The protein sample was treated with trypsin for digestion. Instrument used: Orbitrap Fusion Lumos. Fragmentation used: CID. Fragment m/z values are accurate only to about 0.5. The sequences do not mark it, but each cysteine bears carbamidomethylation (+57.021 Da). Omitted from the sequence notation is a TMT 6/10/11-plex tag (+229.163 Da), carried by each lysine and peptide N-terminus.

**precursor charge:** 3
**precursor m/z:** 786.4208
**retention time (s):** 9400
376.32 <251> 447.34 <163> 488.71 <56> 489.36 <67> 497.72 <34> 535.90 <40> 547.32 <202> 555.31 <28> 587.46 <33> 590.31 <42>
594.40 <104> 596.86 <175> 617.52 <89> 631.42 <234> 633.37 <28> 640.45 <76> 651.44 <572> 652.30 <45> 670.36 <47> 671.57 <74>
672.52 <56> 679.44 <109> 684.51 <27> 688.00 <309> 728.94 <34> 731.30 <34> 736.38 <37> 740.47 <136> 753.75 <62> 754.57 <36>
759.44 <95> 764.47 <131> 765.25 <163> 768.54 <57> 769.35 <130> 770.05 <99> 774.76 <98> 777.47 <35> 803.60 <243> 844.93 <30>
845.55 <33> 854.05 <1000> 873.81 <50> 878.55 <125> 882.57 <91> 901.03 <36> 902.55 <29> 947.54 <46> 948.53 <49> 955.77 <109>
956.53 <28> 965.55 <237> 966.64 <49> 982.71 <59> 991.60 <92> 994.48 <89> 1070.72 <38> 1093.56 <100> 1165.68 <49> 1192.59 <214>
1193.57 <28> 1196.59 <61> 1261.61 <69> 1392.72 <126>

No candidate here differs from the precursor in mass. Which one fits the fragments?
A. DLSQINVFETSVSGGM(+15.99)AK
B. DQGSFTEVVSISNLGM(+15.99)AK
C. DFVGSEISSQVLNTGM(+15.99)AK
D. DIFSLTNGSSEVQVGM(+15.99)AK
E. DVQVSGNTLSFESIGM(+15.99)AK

Option B.

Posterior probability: 0.99
Labelled peaks: 376.32 [y1] | 447.34 [y2] | 547.32 [b8 2+] | 594.40 [y3] | 596.86 [b9 2+] | 631.42 [b10-H2O 2+] | 640.45 [b10 2+] | 651.44 [y4] | 652.30 [y4 isotope] | 688.00 [b11-H2O 2+] | 736.38 [a5] | 740.47 [b12 2+] | 764.47 [y5] | 844.93 [b14-H2O 2+] | 854.05 [b14 2+] | 878.55 [y6] | 882.57 [b15 2+] | 948.53 [y7-NH3] | 965.55 [y7] | 966.64 [y7 isotope] | 991.60 [b17 2+] | 994.48 [b7] | 1093.56 [b8] | 1165.68 [y9] | 1192.59 [b9] | 1193.57 [b9 isotope] | 1261.61 [b10-H2O] | 1392.72 [b11]